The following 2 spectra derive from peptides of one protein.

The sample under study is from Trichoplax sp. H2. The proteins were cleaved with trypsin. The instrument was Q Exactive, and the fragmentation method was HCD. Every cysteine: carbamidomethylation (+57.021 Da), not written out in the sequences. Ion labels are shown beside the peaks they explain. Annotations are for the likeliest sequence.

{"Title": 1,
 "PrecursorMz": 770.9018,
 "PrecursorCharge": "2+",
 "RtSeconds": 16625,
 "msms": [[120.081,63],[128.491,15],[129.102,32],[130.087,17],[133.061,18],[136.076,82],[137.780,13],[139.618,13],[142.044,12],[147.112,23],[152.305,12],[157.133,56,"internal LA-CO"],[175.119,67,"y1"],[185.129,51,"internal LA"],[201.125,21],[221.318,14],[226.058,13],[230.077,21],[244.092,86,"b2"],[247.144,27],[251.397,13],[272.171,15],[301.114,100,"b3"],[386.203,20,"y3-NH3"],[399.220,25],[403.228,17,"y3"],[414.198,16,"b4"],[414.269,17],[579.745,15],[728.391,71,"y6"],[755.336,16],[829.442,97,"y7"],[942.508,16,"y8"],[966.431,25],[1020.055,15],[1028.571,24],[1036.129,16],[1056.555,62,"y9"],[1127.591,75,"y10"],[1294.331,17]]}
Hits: {"DQGLANITPLDLDR": "high, 99%"}

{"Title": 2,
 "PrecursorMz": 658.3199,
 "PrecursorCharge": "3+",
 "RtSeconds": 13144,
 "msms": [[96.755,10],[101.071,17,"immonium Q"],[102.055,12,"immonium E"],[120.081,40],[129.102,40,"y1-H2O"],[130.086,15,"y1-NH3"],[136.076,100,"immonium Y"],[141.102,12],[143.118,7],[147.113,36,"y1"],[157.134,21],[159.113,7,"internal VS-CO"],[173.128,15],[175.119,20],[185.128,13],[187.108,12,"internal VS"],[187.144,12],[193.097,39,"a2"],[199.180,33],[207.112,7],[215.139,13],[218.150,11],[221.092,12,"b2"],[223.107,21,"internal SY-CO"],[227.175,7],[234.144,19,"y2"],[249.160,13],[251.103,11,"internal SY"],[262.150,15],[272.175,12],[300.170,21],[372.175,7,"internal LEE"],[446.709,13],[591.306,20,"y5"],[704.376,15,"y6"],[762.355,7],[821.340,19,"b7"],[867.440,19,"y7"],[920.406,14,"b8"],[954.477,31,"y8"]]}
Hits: {"GYDNKQDVVSYLEEVSK": "high, 99%"}

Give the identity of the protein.
Amidohydrolase 3 domain-containing protein (TRIADDRAFT_62053, B3SCP8, Trichoplax adhaerens).

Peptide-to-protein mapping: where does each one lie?
GYDNKQDVVSYLEEVSK (153-169), DQGLANITPLDLDR (376-389).

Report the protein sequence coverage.
31 of 601 residues covered (5%).